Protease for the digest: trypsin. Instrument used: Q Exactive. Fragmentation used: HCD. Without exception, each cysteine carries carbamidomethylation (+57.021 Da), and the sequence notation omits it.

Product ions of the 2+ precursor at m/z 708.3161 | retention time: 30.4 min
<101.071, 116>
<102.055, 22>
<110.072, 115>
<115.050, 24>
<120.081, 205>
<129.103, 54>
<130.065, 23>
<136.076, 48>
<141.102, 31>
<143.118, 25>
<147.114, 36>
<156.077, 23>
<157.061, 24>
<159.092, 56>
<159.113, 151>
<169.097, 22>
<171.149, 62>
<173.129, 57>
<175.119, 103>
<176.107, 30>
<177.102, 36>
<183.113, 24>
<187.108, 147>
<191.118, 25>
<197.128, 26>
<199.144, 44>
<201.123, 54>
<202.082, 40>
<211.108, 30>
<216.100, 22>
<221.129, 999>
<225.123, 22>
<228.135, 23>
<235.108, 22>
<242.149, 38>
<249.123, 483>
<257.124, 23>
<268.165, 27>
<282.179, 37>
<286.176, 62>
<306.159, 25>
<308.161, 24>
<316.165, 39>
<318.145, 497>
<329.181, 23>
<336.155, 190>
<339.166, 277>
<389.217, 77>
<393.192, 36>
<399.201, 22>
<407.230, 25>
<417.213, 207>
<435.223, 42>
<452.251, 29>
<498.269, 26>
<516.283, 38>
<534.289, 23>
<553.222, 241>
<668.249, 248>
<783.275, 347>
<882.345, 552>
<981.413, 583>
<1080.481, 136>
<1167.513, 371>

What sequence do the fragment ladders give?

Since the precursor at m/z 708.3161 has charge 2+, its neutral mass is 1414.618 Da.

For the y series, read from the C-terminus and start from water plus a proton (19.018):
y1 175.119: +156.101 = R
y2 306.159: +131.040 = M
y3 393.192: +87.033 = S
y4 553.222: +160.030 = C(+57.02)
y5 668.249: +115.027 = D
y6 783.275: +115.026 = D
y7 882.345: +99.070 = V
y8 981.413: +99.068 = V
y9 1080.481: +99.068 = V
y10 1167.513: +87.032 = S
Mass difference, last y ion to MH+: 248.11 = a gap, perhaps F + T

The b series goes from the N-terminus, and its starting value is a proton (1.007):
b2 249.123: +248.116 = a gap, perhaps F + T
b3 336.155: +87.032 = S
b4 435.223: +99.068 = V
b5 534.289: +99.066 = V

From these steps alone: {248.116}SVVVDDCSMR.

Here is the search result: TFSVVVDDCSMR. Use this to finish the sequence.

248.116 = TF (calculated 248.116)
Calculated mass 1414.622 Da; observed 1414.618 Da.

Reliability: confident, 99%
Labelled peaks: 175.12 is y(1) | 306.16 is y(2) | 393.19 is y(3) | 553.22 is y(4) | 668.25 is y(5) | 783.28 is y(6) | 882.35 is y(7) | 981.41 is y(8) | 1080.48 is y(9) | 1167.51 is y(10) | 249.12 is b(2) | 336.16 is b(3) | 435.22 is b(4) | 534.29 is b(5) | 318.15 is b(3)-H2O | 417.21 is b(4)-H2O | 516.28 is b(5)-H2O | 221.13 is a(2) | 308.16 is a(3) | 407.23 is a(4) | 159.11 is SV-CO internal | 169.10 is SV-H2O internal | 171.15 is VV-CO internal | 187.11 is SV internal | 199.14 is VV internal | 235.11 is FS internal | 268.17 is SVV-H2O internal | 286.18 is SVV internal | 120.08 is F immonium